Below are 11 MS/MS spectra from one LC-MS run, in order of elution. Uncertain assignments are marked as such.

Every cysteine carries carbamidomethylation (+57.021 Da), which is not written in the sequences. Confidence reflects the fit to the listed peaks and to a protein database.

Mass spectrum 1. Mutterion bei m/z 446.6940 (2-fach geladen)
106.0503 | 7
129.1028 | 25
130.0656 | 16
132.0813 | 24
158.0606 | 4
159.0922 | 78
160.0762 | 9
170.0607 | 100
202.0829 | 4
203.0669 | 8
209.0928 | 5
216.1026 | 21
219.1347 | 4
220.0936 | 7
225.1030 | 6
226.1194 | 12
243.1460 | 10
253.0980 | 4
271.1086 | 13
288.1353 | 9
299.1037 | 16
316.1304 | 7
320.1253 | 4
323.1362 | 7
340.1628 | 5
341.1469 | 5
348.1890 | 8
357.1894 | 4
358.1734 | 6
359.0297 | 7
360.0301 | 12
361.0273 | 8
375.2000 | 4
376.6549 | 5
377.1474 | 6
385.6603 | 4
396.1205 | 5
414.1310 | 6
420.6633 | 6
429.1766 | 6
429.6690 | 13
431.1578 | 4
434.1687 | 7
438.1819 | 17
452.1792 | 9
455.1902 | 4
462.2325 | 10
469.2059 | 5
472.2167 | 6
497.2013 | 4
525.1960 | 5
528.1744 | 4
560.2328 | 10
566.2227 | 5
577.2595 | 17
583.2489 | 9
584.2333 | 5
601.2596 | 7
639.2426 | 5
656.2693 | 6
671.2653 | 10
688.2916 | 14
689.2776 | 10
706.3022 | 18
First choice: unassigned
Observed mass: 891.373 Da

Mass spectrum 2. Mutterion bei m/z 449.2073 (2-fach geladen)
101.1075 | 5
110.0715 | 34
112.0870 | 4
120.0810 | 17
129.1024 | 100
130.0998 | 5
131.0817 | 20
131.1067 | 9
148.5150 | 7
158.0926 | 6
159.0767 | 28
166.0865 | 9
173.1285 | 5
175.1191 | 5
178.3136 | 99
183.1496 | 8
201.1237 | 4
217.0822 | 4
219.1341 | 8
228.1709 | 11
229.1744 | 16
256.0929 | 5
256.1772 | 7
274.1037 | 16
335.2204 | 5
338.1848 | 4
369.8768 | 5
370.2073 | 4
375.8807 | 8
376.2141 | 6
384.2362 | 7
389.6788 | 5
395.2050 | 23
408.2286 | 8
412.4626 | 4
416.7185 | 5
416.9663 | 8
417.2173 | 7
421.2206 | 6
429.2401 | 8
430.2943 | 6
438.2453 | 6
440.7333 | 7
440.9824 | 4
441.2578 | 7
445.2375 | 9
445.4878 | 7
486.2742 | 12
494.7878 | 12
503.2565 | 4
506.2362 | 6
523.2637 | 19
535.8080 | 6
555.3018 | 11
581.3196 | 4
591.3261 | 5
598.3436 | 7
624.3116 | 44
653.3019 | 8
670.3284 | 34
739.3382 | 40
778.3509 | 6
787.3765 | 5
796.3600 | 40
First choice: TGDTQGRY (99%)
Monoisotopic mass: 896.3988 Da; Observed mass: 896.400 Da; Order taken from the database: R7-Y8
Fragment assignments:
112.0870  imm(R-NH3)
131.0817  a2
159.0767  b2
256.0929  b3-H2O
274.1037  b3
338.1848  y2
389.6788  y7-H2O^2
395.2050  y3
506.2362  y4-NH3
523.2637  y4
624.3116  y5
739.3382  y6
778.3509  y7-H2O
796.3600  y7
Apparently also in the isolation window: RVQGNDHSATRERRL, 4+, precursor 449.49. Ions: b2 256.1772, b3 384.2362, b4 441.2578, b5 555.3018, b6 670.3284

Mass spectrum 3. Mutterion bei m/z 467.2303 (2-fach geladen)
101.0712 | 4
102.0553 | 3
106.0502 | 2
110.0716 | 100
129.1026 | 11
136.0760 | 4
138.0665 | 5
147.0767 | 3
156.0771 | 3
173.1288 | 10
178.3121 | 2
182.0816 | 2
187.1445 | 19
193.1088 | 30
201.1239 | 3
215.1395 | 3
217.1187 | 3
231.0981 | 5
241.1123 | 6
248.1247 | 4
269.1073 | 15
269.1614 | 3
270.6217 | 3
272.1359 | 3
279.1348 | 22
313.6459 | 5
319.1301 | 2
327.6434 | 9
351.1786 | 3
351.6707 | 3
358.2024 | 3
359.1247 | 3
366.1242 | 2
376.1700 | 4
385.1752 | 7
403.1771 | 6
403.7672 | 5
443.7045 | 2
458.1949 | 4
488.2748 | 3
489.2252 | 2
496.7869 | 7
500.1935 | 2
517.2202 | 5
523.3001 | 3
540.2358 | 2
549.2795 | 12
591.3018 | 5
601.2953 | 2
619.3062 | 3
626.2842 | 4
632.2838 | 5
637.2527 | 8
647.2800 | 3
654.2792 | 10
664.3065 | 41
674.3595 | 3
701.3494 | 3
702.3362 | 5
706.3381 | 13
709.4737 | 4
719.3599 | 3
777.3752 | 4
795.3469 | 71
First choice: none found
Observed mass: 932.446 Da

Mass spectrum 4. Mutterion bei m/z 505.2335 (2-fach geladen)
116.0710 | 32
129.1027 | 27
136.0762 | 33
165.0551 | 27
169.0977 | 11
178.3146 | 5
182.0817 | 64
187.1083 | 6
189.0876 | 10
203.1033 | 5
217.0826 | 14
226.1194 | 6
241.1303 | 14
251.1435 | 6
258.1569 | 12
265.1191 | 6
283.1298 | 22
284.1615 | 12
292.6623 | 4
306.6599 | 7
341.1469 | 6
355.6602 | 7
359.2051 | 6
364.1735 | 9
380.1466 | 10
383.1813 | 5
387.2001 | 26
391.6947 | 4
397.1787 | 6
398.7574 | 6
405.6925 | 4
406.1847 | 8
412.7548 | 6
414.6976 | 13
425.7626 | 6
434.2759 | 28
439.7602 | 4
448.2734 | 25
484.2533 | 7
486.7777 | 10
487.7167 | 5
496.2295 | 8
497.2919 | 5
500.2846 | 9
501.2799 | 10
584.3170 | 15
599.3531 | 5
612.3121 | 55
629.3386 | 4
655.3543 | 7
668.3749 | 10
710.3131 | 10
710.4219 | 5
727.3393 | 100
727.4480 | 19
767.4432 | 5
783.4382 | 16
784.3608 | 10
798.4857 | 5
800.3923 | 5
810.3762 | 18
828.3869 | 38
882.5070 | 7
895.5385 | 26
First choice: TREPQDTY (90%)
Monoisotopic mass: 1008.4512 Da; Observed mass: 1008.452 Da; Order taken from the database: T1-R2
Fragment assignments:
136.0762  imm(Y)
182.0817  y1
189.0876  int DT-CO
217.0826  int DT
226.1194  int PQ
241.1303  b2-NH3
258.1569  b2
265.1191  y2-H2O
283.1298  y2
306.6599  b5^2
341.1469  int PQD
355.6602  b6-NH3^2
359.2051  a3
364.1735  b6^2
380.1466  y3-H2O
387.2001  b3
405.6925  b7-H2O^2
406.1847  b7-NH3^2
414.6976  b7^2
484.2533  b4
496.2295  parent-H2O^2
584.3170  a5
612.3121  b5
710.3131  b6-NH3
727.3393  b6
800.3923  a7
810.3762  b7-H2O
828.3869  b7

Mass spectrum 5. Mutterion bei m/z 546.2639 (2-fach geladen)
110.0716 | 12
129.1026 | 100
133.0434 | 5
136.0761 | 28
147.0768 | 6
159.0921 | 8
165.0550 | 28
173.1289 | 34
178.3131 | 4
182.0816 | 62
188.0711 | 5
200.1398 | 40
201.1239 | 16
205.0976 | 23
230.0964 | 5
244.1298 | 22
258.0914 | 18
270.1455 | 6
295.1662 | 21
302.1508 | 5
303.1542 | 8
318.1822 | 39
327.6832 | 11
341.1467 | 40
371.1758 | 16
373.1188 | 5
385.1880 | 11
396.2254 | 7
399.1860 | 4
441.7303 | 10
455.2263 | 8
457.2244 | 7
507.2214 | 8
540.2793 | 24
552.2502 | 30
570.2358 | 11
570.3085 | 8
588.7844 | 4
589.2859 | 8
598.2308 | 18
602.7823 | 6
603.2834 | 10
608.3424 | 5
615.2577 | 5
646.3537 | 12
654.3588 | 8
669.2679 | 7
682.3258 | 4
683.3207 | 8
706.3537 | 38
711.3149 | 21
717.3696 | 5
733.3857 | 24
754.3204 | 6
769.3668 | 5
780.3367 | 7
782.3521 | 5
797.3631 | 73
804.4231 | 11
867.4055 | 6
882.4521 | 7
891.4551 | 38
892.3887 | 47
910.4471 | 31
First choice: AKPGADPCLY (85%)
Monoisotopic mass: 1090.5117 Da; Observed mass: 1090.513 Da; Order taken from the database: A1-K2, P3-D6, P7-C8
Fragment assignments:
133.0434  imm(C(cam))
136.0761  imm(Y)
182.0816  y1
200.1398  b2
295.1662  y2
341.1467  int PGAD
371.1758  int PCL
373.1188  int DPC
399.1860  b8^2
540.2793  b6
552.2502  y4
598.2308  int PGADPC
769.3668  a8
780.3367  b8-NH3
797.3631  b8
882.4521  a9
892.3887  y8
910.4471  b9

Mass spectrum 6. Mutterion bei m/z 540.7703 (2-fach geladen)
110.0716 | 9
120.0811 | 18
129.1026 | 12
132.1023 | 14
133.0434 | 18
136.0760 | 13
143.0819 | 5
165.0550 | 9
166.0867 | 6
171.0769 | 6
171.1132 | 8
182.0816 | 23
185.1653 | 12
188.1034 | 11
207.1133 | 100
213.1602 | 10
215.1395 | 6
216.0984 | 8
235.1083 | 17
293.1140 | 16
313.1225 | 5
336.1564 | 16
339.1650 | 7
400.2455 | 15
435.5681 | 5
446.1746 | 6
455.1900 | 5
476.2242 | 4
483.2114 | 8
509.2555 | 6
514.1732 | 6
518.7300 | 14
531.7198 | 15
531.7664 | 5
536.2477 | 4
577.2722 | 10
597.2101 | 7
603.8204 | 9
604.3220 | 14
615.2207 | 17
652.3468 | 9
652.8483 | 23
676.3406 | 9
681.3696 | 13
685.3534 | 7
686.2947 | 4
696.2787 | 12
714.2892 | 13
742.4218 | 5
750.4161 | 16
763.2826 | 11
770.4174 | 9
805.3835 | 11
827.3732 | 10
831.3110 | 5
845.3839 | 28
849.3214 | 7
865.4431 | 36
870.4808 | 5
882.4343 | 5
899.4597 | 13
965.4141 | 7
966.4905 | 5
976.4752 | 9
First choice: NTDGRLLEY (95%)
Monoisotopic mass: 1079.5247 Da; Observed mass: 1079.526 Da; Order taken from the database: G4-L7
Fragment assignments:
136.0760  imm(Y)
182.0816  y1
188.1034  a2
216.0984  b2
293.1140  y2-H2O
531.7664  parent-H2O^2
742.4218  a7
750.4161  y6
770.4174  b7
865.4431  y7
882.4343  b8-NH3
899.4597  b8
966.4905  y8

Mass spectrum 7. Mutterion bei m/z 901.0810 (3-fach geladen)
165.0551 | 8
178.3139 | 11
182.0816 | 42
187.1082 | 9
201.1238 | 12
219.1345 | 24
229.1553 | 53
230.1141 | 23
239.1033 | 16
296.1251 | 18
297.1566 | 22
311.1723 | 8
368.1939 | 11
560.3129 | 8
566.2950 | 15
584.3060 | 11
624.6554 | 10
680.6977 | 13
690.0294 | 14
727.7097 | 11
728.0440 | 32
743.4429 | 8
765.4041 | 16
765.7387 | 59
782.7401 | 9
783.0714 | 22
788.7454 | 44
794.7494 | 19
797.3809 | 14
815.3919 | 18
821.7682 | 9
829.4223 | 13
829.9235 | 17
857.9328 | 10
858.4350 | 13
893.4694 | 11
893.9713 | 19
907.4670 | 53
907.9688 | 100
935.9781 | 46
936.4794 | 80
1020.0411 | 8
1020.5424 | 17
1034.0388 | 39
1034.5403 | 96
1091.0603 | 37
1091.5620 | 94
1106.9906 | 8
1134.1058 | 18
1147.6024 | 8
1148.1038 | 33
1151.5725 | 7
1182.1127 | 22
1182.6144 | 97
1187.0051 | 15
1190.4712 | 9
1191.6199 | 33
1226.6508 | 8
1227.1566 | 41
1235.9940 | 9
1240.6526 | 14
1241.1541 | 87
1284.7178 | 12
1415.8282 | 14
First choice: TQPASVSGSPGQSITISCTGTSSDVGGY (90%)
Monoisotopic mass: 2700.2185 Da; Observed mass: 2700.221 Da; Order taken from the database: T1-Q2, P3-V6, S7-S9, P10-I16, S17-V25
Fragment assignments:
182.0816  y1
230.1141  b2
239.1033  y2
296.1251  y3
566.2950  b6-H2O
584.3060  b6
797.3809  b9-H2O
815.3919  b9
1190.4712  y12

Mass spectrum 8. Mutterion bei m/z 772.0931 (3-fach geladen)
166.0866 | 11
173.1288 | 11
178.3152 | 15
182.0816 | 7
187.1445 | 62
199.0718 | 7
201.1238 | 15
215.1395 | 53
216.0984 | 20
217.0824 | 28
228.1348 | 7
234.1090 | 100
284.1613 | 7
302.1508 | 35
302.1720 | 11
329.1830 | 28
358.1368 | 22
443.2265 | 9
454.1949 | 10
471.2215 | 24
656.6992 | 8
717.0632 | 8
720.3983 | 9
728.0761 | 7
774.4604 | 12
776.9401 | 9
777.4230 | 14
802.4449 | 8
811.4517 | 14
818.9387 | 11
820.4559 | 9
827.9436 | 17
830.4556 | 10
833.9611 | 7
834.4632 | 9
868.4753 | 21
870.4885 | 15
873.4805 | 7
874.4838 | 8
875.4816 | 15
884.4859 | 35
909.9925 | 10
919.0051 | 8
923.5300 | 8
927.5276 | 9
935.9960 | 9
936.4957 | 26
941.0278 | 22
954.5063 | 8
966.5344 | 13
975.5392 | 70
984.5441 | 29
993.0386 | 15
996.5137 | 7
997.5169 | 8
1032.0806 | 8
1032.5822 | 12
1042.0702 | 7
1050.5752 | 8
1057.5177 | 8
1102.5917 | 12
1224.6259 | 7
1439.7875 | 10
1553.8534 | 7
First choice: none found
Observed mass: 2313.257 Da

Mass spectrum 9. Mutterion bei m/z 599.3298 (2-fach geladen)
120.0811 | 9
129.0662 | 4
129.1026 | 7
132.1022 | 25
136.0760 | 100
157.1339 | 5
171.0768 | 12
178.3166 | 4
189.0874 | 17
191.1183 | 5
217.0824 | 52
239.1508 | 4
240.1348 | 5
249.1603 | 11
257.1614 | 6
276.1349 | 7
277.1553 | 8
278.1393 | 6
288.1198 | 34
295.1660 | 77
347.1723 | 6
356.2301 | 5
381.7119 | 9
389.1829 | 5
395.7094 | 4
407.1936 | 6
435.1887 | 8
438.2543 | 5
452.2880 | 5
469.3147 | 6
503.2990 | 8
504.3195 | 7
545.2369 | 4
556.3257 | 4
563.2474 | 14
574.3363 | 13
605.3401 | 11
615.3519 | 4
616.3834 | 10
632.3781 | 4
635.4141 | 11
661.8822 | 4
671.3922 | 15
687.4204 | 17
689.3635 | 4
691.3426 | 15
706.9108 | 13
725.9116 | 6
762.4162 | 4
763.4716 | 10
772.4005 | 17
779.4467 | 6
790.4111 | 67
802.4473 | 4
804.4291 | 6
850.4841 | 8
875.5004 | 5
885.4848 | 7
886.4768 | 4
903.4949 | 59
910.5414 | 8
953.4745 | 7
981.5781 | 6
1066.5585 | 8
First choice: no reliable match
Observed mass: 1196.645 Da

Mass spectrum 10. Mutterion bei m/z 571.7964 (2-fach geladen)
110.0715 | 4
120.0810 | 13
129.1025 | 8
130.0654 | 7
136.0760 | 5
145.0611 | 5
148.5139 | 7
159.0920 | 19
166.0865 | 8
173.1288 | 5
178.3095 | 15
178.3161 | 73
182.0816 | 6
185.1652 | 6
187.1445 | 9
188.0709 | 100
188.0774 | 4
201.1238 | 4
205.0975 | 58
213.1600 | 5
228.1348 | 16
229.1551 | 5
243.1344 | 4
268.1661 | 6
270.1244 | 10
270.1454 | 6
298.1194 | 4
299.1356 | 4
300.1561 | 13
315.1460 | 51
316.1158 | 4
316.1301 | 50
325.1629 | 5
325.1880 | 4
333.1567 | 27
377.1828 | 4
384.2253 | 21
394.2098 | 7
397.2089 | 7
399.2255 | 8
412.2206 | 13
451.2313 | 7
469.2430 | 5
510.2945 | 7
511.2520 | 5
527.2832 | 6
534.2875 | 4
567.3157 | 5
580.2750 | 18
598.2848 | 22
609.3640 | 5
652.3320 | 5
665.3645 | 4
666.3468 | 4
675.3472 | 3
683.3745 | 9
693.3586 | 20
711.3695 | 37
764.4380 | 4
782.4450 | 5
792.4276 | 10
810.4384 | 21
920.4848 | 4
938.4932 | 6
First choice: SGGPLGELVQW (99%)
Monoisotopic mass: 1141.5768 Da; Observed mass: 1141.578 Da; Order taken from the database: S1-G2, G3-P4
Fragment assignments:
145.0611  b2
159.0920  imm(W)
205.0975  y1
268.1661  int GPL
299.1356  b4
300.1561  int LGE
315.1460  y2-H2O
316.1301  y2-NH3
325.1880  int GGPL
333.1567  y2
384.2253  a5
394.2098  b5-H2O
397.2089  int PLGE
399.2255  int GELV
412.2206  b5
451.2313  b6-H2O
469.2430  b6
510.2945  int PLGEL
580.2750  b7-H2O
598.2848  b7
609.3640  int PLGELV
683.3745  a8
693.3586  b8-H2O
711.3695  b8
782.4450  a9
792.4276  b9-H2O
810.4384  b9
920.4848  b10-H2O
938.4932  b10

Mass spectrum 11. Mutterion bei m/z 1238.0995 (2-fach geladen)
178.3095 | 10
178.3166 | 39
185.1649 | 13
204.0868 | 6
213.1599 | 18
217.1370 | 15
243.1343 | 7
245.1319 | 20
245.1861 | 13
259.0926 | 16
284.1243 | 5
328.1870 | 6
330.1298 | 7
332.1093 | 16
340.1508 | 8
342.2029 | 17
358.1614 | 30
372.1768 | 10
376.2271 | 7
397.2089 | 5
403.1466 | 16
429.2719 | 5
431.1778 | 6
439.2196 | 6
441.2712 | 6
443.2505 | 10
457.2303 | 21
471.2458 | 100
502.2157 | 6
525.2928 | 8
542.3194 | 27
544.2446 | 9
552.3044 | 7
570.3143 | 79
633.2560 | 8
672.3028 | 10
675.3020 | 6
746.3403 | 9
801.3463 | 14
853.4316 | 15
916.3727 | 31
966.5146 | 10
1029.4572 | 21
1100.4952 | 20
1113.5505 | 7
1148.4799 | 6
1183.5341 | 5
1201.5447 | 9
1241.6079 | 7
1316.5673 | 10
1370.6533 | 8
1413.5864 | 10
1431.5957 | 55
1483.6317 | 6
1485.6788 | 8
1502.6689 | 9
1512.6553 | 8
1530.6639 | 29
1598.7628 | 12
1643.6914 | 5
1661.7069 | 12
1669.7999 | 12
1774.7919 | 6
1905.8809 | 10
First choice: VIEEVPGELM[Oxidation]QEDLATDDVMLL (99%)
Monoisotopic mass: 2474.1808 Da; Observed mass: 2474.184 Da; Order taken from the database: V1-I2, P6-E8, T16-V19
Fragment assignments:
185.1649  a2
213.1599  b2
245.1861  y2
284.1243  int PGE
330.1298  int DDV
332.1093  int TDD
340.1508  int EEV-H2O
342.2029  b3
358.1614  int EEV
372.1768  int IEE
376.2271  y3
397.2089  int PGEL
403.1466  int ATDD
431.1778  int TDDV
443.2505  a4
471.2458  b4
542.3194  a5
544.2446  int PGELM[Oxidation]
552.3044  b5-H2O
570.3143  b5
672.3028  int PGELM[Oxidation]Q
853.4316  b8
966.5146  b9
1113.5505  b10
1241.6079  b11
1370.6533  b12
1485.6788  b13
1598.7628  b14
1669.7999  b15
1905.8809  y17

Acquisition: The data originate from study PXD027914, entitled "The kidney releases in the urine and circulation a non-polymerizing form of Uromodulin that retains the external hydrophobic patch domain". The sample comes from Homo sapiens. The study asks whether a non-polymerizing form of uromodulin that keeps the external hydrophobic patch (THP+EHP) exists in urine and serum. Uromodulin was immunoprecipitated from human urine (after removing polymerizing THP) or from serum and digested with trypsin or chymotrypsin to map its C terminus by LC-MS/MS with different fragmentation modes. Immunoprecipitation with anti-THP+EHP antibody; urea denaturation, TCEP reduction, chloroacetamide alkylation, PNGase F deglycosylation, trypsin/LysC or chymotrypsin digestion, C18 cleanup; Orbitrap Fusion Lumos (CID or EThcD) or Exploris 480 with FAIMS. Digest: chymotrypsin. Spectra were acquired by HCD fragmentation.